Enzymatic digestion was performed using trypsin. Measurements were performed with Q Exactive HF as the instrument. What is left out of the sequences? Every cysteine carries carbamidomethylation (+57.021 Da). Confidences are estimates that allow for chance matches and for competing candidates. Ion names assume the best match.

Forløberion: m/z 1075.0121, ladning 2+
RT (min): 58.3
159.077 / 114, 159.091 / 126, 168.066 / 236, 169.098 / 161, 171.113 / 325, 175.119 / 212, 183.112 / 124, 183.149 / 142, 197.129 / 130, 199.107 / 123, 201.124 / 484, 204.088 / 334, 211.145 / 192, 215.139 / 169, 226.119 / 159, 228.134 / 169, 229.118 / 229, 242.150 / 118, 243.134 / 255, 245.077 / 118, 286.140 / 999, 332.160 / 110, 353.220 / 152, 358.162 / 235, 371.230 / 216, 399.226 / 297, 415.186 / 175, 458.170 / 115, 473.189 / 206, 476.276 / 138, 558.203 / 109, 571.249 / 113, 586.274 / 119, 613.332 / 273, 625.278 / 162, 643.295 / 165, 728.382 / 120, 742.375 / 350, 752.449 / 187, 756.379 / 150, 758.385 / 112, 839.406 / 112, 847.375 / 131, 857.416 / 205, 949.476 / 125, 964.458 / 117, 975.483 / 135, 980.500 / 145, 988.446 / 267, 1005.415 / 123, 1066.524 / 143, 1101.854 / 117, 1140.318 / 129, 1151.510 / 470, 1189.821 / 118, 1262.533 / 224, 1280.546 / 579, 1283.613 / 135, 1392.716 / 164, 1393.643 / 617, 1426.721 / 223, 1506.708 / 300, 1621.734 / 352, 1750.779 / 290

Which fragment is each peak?
476.276: y4; 613.332: y5; 742.375: y6; 857.416: y7; 988.446: y8; 1151.510: y9; 1280.546: y10; 1393.643: y11; 1506.708: y12; 1621.734: y13; 1750.779: y14; 171.113: b2; 286.140: b3; 399.226: b4; 643.295: b6; 756.379: b7; 839.406: y7-18; 1262.533: y10-18; 625.278: b6-18; 980.500: b9-18; 371.230: a4; 728.382: a7; 197.129: internal-TI-18; 201.124: internal-ID-28; 215.139: internal-TI; 229.118: internal-ID; 243.134: internal-IE; 245.077: internal-ED; 358.162: internal-DIE; 473.189: internal-DIED

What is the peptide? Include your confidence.
1. GIDIEDLLEYMDEHDTIK - 0.99

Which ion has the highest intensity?
m/z 286.140 is labelled b3, which refers to the first 3 residues (GID), charge 1+.

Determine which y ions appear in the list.
y4, y5, y6, y7, y8, y9, y10, y11, y12, y13 and y14.

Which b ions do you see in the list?
b2, b3, b4, b6 and b7.